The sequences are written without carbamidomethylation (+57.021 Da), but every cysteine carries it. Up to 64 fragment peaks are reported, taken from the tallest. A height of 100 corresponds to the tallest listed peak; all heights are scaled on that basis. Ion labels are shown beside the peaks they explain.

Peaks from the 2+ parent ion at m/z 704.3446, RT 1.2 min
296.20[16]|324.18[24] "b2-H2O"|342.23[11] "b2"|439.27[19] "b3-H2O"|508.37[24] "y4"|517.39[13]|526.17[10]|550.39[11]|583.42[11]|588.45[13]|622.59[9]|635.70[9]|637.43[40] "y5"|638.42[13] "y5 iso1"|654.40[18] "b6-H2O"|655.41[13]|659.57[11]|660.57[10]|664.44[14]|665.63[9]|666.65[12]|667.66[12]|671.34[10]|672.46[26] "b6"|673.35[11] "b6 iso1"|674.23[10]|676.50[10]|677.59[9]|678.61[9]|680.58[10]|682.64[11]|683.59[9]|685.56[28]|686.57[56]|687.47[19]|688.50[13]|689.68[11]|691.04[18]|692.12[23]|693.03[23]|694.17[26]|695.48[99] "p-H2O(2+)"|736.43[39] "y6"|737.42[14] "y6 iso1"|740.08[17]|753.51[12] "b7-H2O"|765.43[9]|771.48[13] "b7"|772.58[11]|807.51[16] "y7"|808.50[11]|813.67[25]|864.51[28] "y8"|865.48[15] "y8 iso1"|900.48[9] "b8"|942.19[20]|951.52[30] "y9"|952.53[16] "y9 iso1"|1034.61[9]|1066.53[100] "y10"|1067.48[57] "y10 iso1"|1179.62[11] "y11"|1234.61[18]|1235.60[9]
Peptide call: (+42.01)-WLDSGAVEYLGR [highly likely]
Modifications: acetylation on the N-terminus; Calculated monoisotopic mass: 1406.6830 Da; Precursor error: -6.0 ppm; Matched intensity: 52%; Observed mass: 1406.675 Da; Order not shown by the fragments: Y9-R12

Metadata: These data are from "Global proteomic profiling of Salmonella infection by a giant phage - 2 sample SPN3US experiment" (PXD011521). Cleavage enzyme: trypsin. The experiment used LTQ Orbitrap Velos as its mass spectrometer. Low-resolution MS/MS; allow 0.5 m/z on fragment masses.